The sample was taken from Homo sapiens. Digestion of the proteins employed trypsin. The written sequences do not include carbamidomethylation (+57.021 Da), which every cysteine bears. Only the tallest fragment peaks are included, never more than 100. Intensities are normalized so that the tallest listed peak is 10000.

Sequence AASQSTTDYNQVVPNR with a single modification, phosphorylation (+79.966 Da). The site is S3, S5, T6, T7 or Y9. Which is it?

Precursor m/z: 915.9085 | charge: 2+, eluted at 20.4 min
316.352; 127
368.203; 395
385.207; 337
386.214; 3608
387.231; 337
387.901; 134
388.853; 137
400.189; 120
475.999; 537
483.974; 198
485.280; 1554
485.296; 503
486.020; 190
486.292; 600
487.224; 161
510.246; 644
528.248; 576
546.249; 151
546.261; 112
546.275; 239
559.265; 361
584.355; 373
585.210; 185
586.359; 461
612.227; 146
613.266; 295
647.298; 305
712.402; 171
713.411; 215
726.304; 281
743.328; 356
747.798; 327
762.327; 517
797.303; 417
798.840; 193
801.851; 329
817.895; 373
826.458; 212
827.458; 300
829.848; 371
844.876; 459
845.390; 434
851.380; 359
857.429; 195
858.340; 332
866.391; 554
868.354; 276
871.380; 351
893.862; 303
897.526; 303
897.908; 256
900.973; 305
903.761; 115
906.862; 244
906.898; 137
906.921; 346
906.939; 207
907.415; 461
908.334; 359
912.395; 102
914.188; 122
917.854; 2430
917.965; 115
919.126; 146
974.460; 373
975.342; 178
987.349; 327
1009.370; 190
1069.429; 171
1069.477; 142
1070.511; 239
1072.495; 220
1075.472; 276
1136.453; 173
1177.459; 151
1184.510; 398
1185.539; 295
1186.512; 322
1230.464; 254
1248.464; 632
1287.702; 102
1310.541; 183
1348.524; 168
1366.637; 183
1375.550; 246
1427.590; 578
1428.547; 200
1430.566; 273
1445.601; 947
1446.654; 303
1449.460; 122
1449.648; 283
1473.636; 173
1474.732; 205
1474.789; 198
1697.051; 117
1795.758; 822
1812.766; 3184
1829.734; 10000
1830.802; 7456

A fit to b7 at 647.298, b8 at 762.327 and y9 at 1184.510 is obtained with Y9 and not with T7. Checked against b7 at 647.298, b8 at 762.327 and y9 at 1184.510: Y9 fits, no fit for T6. The ions b7 at 647.298, b8 at 762.327 and y9 at 1184.510 fit Y9 and not S5. It sits on Y9: AASQSTTDY(+79.97)NQVVPNR.

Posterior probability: 99%
Fragment assignments: 368.203 y3-H2O, 386.214 y3, 485.280 y4, 528.248 b6-H2O, 546.249 b6, 584.355 y5, 585.210 int. Y(+79.97)NQV, 647.298 b7, 712.402 y6, 762.327 b8, 826.458 y7, 844.876 y14^2, 871.380 y15-H2O^2, 906.898 precursor-H2O^2, 987.349 b9-H2O, 1069.477 y8, 1184.510 y9, 1427.590 b13-H2O, 1428.547 b13-NH3, 1445.601 b13, 1473.636 y12, 1830.802 precursor